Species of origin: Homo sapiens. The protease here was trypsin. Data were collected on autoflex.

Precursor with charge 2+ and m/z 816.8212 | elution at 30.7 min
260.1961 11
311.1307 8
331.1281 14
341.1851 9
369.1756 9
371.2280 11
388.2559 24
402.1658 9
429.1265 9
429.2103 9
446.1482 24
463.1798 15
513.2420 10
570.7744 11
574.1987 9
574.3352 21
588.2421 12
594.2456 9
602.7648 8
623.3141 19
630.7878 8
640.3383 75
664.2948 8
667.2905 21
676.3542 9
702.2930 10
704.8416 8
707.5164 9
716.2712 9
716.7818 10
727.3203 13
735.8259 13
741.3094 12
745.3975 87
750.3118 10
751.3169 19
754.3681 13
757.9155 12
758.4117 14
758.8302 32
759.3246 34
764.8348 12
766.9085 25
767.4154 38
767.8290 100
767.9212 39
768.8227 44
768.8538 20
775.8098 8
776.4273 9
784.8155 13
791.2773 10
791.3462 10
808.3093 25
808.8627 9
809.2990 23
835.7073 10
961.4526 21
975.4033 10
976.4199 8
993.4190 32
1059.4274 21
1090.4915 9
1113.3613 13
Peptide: SNEDQS[+79.9663]M[+15.9949]GNWQIK
Conf.: 99%
Other possibilities: -
Calculated monoisotopic mass: 1631.6287 Da | Precursor mass error: -0.5 ppm | Intensity explained: 36% | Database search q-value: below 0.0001 | Protein's organism: Homo sapiens | Measured neutral mass: 1631.628 Da
Interpreted peaks: precursor-H3PO4^2 at 767.83, y6 at 745.40, precursor-NH3^2 at 808.31, y3 at 388.26, b4 at 446.15, y11-H3PO4^2 at 667.29, y8-H3PO4 at 961.45, y8 at 1059.43, y4 at 574.34, b3 at 331.13, precursor-CH4SO^2 at 784.82, y3-NH3 at 371.23, y2 at 260.20, y11^2 at 716.27, y9^2 at 594.25, b4-NH3 at 429.13, y10-H3PO4^2 at 602.76